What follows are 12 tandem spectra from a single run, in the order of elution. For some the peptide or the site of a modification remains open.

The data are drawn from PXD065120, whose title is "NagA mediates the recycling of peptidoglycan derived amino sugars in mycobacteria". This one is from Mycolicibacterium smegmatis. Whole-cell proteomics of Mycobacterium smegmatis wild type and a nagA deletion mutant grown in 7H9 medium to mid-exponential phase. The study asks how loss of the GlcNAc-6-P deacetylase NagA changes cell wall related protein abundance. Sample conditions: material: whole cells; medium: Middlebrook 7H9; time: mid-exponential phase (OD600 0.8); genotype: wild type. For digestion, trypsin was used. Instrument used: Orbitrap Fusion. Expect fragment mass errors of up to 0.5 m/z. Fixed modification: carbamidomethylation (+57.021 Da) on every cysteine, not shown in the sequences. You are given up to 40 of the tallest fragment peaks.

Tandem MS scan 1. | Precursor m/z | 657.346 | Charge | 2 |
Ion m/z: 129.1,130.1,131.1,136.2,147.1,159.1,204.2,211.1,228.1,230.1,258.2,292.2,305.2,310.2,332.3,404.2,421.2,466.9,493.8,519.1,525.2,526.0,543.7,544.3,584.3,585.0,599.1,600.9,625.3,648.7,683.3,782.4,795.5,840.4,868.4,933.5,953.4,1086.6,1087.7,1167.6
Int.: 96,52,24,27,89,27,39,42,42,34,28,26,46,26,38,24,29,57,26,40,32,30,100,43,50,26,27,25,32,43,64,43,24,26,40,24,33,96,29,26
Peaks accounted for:
147.1: y1
204.2: y2
305.2: y3
404.2: y4
795.5: y7
466.9: y8++
1086.6: y10
543.7: y10++
228.1: b2
1167.6: b11
584.3: b11++
129.1: y1-H2O
211.1: b2-NH3
648.7: prec-H2O++
136.2: imm(Y)
1087.7: y10 isotope
What it could be:
#1 VQPGHEYVVTGK 0.99
Modified residues: none
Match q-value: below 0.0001
Protein's organism: Mycolicibacterium smegmatis
Residues whose order the peaks leave open: V1-Q2, P3-G4, E6-V8

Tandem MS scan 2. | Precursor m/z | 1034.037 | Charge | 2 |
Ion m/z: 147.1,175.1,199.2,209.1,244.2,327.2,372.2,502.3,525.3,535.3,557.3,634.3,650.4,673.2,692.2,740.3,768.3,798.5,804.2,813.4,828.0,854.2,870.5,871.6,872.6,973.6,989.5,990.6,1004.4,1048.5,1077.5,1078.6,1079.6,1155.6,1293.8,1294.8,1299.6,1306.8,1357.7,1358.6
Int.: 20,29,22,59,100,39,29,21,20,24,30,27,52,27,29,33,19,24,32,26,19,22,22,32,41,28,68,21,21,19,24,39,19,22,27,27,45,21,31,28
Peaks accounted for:
147.1: y1
244.2: y2
768.3: y7
209.1: b2
372.2: b3
535.3: b4
634.3: b5
870.5: b7
1299.6: b11
650.4: b11++
813.4: b14++
989.5: y17-H2O++
What it could be:
#1 AHYYVVHSDINPTQVVPK 0.99
Modified residues: none
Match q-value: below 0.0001
Residues whose order the peaks leave open: A1-H2, V6-H7, S8-N11, P12-Q14

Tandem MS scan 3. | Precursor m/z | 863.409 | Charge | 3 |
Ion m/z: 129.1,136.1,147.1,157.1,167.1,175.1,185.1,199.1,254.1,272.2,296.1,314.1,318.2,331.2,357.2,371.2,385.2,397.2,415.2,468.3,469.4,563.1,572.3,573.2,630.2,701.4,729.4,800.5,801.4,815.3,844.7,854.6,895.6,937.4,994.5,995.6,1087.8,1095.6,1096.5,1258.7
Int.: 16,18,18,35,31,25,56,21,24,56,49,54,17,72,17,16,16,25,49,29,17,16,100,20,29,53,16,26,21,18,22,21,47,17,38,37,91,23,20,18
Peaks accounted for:
175.1: y1
800.5: y7
630.2: y12++
994.5: y20++
157.1: y1-H2O
468.3: y4-H2O
357.2: a4
385.2: y3 or b4
What it could be:
#1 APDTESTAGGSQVQESTAAEANTPLR 0.60
#2 anything else 0.40

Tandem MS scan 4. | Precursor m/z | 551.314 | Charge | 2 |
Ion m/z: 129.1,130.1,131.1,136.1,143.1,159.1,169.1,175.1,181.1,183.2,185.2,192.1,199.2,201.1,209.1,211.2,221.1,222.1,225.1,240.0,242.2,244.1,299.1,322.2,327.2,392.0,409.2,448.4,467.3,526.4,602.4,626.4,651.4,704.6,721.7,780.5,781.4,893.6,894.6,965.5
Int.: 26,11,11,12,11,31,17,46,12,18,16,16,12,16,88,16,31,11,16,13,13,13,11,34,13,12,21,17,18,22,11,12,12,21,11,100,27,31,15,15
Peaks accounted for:
175.1: y1
780.5: y6
893.6: y7
209.1: b2
322.2: b3
181.1: a2
651.4: a6
781.4: y6 isotope
894.6: y7 isotope
What it could be:
#1 AHLPIFFTR 0.90
Modified residues: none
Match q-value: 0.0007
Residues whose order the peaks leave open: A1-H2, P4-T8

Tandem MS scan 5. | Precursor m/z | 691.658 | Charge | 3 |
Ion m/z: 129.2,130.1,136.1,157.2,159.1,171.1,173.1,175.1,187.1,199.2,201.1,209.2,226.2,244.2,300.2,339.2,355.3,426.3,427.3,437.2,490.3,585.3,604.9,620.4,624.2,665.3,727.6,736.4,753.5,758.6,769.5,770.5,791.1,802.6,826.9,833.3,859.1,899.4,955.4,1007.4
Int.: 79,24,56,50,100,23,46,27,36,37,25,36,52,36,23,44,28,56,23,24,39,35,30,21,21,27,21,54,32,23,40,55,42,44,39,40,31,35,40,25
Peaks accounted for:
175.1: y1
490.3: y4
833.3: y8
802.6: y14++
859.1: y15++
157.2: b2
244.2: b3
339.2: b4-H2O
129.2: a2
159.1: imm(W)
What it could be:
#1 GVSLIGEFNHWGGNDAPM(ox)R 0.90
Modified residues: oxidation on M18
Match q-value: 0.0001
Protein's organism: Mycolicibacterium smegmatis
Residues whose order the peaks leave open: G1-V2, G6-W11, G12-D15, A16-M18

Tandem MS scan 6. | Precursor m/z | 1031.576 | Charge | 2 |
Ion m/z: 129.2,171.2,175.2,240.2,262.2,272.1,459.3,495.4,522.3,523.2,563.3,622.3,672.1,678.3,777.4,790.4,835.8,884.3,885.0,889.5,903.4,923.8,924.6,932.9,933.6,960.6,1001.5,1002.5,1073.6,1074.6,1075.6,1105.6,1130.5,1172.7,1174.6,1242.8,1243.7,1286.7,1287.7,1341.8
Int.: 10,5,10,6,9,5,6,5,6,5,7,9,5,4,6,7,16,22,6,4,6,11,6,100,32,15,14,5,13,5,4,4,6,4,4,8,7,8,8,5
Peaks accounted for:
175.2: y1
522.3: y4
1105.6: y9
1242.8: y10
622.3: y10++
1341.8: y11
835.8: y15++
884.3: y16++
932.9: y17++
960.6: y8-NH3
923.8: y17-H2O++
171.2: a2
1243.7: y10 isotope
What it could be:
#1 VVPPGTGIVHQVNIEYLAR 0.90
Modified residues: none
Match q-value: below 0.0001
Protein's organism: Mycolicibacterium smegmatis
Residues whose order the peaks leave open: G5-I8, Q11-E15, Y16-A18

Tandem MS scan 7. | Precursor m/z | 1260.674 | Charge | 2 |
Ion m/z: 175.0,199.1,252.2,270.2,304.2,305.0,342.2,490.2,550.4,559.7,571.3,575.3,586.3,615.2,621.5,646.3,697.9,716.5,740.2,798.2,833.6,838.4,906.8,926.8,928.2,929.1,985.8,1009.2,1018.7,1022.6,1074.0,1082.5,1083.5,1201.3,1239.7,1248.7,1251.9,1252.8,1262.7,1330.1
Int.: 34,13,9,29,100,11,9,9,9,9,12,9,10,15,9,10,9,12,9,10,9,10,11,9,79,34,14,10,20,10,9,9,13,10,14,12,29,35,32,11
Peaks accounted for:
175.0: y1
304.2: y2
490.2: y4
928.2: y17++
985.8: y18++
199.1: b2
270.2: b3
1022.6: b10
1248.7: b12
586.3: y5-NH3
252.2: b3-H2O
1251.9: prec-H2O++
What it could be:
#1 VVAAPLDVTRPEQVTAAAQLADER 0.90
Modified residues: none
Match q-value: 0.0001
Protein's organism: Mycolicibacterium smegmatis
Residues whose order the peaks leave open: A4-L6, V8-R10, P11-E12, Q13-L20, A21-D22

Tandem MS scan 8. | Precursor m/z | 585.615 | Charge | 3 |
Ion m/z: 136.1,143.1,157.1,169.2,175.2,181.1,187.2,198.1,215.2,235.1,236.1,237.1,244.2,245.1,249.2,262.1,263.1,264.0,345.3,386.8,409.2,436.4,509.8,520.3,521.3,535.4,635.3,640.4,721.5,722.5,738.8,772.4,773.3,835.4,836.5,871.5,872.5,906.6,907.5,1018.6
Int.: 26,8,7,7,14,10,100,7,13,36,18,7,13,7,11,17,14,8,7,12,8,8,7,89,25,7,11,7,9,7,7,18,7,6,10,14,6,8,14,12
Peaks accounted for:
175.2: y1
520.3: y4
635.3: y5
772.4: y6
386.8: y6++
871.5: y7
436.4: y7++
1018.6: y8
509.8: y8++
640.4: y10++
215.2: b2
157.1: y1-H2O
198.1: b2-NH3
187.2: a2
521.3: y4 isotope
773.3: y6 isotope
872.5: y7 isotope
What it could be:
#1 TLNM(ox)NFFVHDPFTR 0.99
Modified residues: oxidation on M4
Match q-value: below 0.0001
Protein's organism: Mycolicibacterium smegmatis
Residues whose order the peaks leave open: T1-L2, N3-M4, N5-F6, P11-T13

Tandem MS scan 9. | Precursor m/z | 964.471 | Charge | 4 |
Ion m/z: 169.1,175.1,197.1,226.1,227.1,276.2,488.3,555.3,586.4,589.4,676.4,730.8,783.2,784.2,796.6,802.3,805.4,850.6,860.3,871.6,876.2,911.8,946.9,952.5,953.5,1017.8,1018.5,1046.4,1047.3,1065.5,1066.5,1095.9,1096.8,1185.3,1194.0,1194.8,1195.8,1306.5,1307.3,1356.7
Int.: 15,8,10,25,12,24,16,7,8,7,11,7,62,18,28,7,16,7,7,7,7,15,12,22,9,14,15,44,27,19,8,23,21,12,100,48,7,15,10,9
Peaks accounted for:
175.1: y1
488.3: y10++
783.2: y15++
876.2: y17++
1046.4: y21++
1095.9: y22++
730.8: y22+++
1194.0: y24++
1306.5: y26++
871.6: y26+++
946.9: y28+++
586.4: b6
802.3: b8
1018.5: b10
911.8: y18++ or b18++
1017.8: y20++ or b20++
What it could be:
#1 AAADQETDTDPEPQPVVGPDAADHRPTVMLLGGGALSR 0.90
Modified residues: none
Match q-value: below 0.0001
Protein's organism: Mycolicibacterium smegmatis
Residues whose order the peaks leave open: A1-E6, T7-D8, T9-D10, P11-E12, P13-Q14, P15-V16, G18-A21, A22-D23, H24-V28, M29-S37

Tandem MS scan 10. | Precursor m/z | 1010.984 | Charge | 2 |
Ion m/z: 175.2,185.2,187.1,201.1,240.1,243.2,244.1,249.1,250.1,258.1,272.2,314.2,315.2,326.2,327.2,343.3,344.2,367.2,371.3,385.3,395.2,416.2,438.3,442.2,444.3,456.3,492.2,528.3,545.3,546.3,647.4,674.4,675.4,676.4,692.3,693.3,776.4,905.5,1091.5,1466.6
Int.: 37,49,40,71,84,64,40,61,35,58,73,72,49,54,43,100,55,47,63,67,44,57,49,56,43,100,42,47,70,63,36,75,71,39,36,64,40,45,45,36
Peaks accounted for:
175.2: y1
416.2: y4
776.4: y7
905.5: y8
1091.5: y10
1466.6: y13
187.1: b2
258.1: b3
371.3: b4
240.1: b3-H2O
What it could be:
#1 VSALLAPYDADEWSSPSGR 0.99
Modified residues: none
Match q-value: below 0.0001
Residues whose order the peaks leave open: V1-S2, L5-A6, P7-D9, A10-D11, W13-S15, P16-G18

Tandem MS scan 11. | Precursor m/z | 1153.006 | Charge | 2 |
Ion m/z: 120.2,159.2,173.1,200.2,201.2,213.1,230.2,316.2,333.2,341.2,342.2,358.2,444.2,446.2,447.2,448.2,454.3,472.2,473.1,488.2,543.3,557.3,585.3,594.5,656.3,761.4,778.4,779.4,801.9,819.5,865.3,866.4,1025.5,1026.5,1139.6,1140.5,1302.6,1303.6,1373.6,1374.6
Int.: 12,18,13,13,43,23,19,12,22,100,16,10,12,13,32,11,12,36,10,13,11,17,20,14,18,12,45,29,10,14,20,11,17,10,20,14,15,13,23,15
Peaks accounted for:
333.2: y2
447.2: y3
594.5: y4
778.4: y6
1025.5: y8
1139.6: y9
1302.6: y10
1373.6: y11
201.2: b2
819.5: b7
316.2: y2-NH3
761.4: y6-NH3
543.3: b5-NH3
173.1: a2
120.2: imm(F)
159.2: imm(W)
448.2: y3 isotope
779.4: y6 isotope
1026.5: y8 isotope
1140.5: y9 isotope
1303.6: y10 isotope
1374.6: y11 isotope
What it could be:
#1 AEFPDQMLAYNCSPSFNWK 0.99
Modified residues: only the fixed ones
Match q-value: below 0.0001
Protein's organism: Mycolicibacterium smegmatis
Residues whose order the peaks leave open: A1-E2, F3-M7, C12-S13, P14-S15, W18-K19

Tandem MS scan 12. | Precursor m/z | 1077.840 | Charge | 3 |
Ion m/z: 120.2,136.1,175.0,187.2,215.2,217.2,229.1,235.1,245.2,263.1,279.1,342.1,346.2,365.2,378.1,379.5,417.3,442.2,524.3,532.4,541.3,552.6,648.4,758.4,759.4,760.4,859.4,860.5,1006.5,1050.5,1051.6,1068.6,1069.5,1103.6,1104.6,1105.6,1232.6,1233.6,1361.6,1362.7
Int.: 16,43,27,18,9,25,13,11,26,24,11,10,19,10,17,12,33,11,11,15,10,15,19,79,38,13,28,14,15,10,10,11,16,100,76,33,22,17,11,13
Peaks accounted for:
175.0: y1
417.3: y3
532.4: y4
758.4: y6
859.4: y7
1006.5: y8
1103.6: y9
552.6: y9++
1232.6: y10
1361.6: y11
648.4: b7
1068.6: b11
1050.5: b11-H2O
120.2: imm(F)
136.1: imm(Y)
759.4: y6 isotope
860.5: y7 isotope
1104.6: y9 isotope
1233.6: y10 isotope
What it could be:
#1 LGIGPPITDGFYYDFDVEEPFTPEDLER 0.90
Modified residues: none
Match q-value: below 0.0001
Protein's organism: Mycolicibacterium smegmatis
Residues whose order the peaks leave open: L1-I7, T8-F11, Y12-V17, P23-E24, L26-E27